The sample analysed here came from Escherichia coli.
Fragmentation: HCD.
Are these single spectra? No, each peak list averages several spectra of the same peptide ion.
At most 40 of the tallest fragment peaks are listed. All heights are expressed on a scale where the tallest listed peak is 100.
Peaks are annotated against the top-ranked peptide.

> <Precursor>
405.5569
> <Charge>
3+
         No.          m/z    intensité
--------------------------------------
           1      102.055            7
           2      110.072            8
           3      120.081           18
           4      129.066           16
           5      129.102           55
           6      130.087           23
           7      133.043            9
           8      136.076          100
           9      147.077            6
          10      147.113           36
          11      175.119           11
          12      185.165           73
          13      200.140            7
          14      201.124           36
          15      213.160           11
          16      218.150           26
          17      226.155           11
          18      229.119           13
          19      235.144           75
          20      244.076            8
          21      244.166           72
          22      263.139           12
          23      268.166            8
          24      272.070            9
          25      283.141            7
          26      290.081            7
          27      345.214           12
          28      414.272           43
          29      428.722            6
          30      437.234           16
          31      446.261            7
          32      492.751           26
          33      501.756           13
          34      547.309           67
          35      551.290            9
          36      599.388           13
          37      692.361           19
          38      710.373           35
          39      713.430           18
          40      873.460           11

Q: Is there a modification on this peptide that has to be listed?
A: Yes. What should be reported: carbamidomethylation on C4.

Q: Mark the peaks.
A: y1 (147.113), y2 (218.150), y4 (414.272), y6 (599.388), y7 (713.430), y8 (873.460), y8++ (437.234), y9++ (501.756), y10++ (551.290), b2 (213.160), y1-H2O (129.102), y1-NH3 (130.087), y2-H2O (200.140), y2-NH3 (201.124), y8-NH3++ (428.722), y9-H2O++ (492.751), a2 (185.165), int. PVA (268.166), E immonium (102.055), C(cam) immonium (133.043)

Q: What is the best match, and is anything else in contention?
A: LVEC[Carbamidomethyl]NGKPVAK
Posterior probability: 99%

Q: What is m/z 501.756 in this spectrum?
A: The peak at m/z 501.756 is y9++: the last 9 residues (ECNGKPVAK), charge 2+.